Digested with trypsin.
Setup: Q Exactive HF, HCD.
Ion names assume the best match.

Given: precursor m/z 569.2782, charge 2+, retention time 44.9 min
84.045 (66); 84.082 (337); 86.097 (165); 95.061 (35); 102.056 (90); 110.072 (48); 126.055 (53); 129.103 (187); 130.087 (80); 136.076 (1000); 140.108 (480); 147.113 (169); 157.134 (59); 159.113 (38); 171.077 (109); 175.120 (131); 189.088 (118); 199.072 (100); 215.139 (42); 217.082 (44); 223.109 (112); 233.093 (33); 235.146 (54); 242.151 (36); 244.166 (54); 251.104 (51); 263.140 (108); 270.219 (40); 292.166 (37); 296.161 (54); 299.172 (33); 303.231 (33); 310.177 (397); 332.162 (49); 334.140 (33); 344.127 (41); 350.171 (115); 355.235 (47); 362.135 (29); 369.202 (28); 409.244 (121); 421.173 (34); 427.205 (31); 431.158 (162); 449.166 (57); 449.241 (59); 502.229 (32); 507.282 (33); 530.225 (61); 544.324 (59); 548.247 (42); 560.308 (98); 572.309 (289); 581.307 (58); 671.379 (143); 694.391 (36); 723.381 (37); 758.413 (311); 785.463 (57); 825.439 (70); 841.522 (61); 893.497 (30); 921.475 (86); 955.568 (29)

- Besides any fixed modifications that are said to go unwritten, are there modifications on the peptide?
  No.

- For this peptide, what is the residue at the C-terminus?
  Lysine, symbol K.

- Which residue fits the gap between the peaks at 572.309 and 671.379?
  The residue mass of valine (V) is 99.068, which matches the gap of 99.070.

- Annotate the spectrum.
  y1 +K 147.113; y2 +Y 310.177; y3 +V 409.244; y4 +Y 572.309; y5 +V 671.379; y6 +S 758.413; y7 +Y 921.475; b2 +ES 217.082; y1-H2O 129.103; y1-NH3 130.087; y2-H2O 292.166; b2-H2O 199.072; b3-H2O 362.135; b4-H2O 449.166; a1 102.056; a2 189.088; SY-CO internal 223.109; SY-H2O internal 233.093; VY-CO internal 235.146; SY internal 251.104; VY internal 263.140; YSV-H2O internal 332.162; YSV internal 350.171; SVYV internal 449.241; imm. E-H2O 84.045; imm. K-NH3 84.082; imm. Y 136.076

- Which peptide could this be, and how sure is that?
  {"ESYSVYVYK": "99%"}

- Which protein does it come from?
  Histone H2B type 1-D (H2BC5, P58876), residues 36 to 44; the same sequence is also encoded elsewhere (other genes: 8).

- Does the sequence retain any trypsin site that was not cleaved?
  There are none.

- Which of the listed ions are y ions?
  y1, y2, y3, y4, y5, y6 and y7.

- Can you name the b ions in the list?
  b2.